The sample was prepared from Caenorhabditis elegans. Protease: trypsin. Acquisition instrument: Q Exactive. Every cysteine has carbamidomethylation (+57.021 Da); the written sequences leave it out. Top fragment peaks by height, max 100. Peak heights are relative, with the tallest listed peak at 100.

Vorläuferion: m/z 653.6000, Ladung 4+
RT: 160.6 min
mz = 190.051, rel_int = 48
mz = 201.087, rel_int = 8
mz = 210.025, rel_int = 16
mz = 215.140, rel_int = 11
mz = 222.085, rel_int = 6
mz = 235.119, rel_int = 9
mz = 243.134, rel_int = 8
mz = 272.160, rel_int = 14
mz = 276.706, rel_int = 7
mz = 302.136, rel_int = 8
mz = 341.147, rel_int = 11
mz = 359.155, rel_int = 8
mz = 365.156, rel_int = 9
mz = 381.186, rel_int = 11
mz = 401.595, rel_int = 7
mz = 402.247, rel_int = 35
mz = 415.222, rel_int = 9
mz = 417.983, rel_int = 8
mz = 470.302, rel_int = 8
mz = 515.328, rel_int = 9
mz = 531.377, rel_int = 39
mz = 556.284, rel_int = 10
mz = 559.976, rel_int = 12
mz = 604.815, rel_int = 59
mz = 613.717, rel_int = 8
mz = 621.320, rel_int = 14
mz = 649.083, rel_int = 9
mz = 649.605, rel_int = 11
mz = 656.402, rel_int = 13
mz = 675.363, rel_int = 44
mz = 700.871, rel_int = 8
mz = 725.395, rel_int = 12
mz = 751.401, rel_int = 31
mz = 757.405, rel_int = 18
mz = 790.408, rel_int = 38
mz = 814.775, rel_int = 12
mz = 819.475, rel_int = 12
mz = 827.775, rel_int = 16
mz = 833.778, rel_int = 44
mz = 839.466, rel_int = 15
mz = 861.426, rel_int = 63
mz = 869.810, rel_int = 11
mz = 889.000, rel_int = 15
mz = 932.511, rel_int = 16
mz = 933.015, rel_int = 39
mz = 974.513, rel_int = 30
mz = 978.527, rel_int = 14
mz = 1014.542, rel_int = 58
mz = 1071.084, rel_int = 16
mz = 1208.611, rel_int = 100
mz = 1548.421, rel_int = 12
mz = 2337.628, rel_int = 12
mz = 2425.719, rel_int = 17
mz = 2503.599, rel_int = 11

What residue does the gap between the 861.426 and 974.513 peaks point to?
Between the peaks lies a gap of 113.087, matching leucine or isoleucine (L/I), for which the residue mass is 113.084.

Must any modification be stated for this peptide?
No, none.

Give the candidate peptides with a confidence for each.
IGTAEIYSVVEKIPHIADCIVAGR [0.99]

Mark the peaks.
b3 at 272.16 | TAE internal at 302.14 | GTAE internal at 359.16 | y4 at 402.25 | TAEI internal at 415.22 | y5 at 515.33 | y10^2+ at 556.28 | y15^3+ at 559.98 | y11^2+ at 604.82 | y6 at 675.36 | y13^2+ at 725.40 | y15^2+ at 839.47 | y8 at 861.43 | y16^2+ at 889.00 | y17^2+ at 932.51 | y9 at 974.51 | y11 at 1208.61

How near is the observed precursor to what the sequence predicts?
The error is -5.0 ppm relative to the theoretical m/z of 653.6033.

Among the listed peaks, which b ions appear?
b3.

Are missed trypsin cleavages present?
The sequence shows 1: after K12.

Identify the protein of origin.
Acetoacetyl-CoA synthetase (sur-5, Q21166), residues 582 to 605.